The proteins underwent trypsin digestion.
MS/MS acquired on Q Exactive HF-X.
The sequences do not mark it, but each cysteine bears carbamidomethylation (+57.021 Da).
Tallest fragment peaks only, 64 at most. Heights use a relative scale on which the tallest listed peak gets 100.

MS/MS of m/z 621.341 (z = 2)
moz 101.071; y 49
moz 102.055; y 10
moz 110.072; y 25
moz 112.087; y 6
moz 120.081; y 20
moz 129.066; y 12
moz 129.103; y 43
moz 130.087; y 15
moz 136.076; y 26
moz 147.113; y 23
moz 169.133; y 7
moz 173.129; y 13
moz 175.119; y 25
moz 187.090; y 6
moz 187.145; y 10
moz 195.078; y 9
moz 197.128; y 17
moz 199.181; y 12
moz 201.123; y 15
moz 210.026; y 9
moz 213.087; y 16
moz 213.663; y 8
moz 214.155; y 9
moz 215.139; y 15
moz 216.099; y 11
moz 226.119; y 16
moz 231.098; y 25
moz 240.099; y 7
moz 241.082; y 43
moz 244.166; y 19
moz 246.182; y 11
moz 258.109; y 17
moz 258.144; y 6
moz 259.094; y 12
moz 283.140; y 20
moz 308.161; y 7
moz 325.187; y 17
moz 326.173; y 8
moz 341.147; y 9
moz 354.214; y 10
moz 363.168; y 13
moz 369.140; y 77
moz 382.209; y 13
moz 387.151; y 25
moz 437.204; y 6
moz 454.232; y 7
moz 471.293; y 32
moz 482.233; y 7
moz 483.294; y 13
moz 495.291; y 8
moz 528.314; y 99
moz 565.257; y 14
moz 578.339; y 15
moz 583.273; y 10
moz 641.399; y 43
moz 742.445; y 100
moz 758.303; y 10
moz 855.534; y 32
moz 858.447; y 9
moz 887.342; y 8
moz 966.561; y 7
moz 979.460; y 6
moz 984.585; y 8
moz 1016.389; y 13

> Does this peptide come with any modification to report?
No reportable modification.

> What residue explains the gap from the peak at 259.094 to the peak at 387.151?
The match is glutamine (Q): gap 128.057, residue mass 128.059.

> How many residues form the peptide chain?
A total of 11 residues.

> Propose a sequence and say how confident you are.
EEQITLGPQVK (99%)

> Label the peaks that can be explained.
{"147.113": "y1+", "246.182": "y2+", "471.293": "y4+", "528.314": "y5+", "641.399": "y6+", "742.445": "y7+", "855.534": "y8+", "259.094": "b2+", "387.151": "b3+", "129.103": "y1-H2O+", "130.087": "y1-NH3+", "966.561": "y9-NH3+", "483.294": "y9-H2O++", "241.082": "b2-H2O+", "369.140": "b3-H2O+", "583.273": "b5-H2O+", "102.055": "a1+", "231.098": "a2+", "187.145": "IT-CO internal", "197.128": "IT-H2O internal", "215.139": "IT internal", "226.119": "PQ internal", "240.099": "EQ-H2O internal", "258.109": "EQ internal", "283.140": "GPQ internal", "325.187": "PQV internal", "382.209": "GPQV internal", "101.071": "immonium Q"}

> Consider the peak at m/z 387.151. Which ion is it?
The ion b3+ gives the peak at m/z 387.151; it corresponds to the first 3 residues (EEQ), charge 1+.

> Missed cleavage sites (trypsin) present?
None.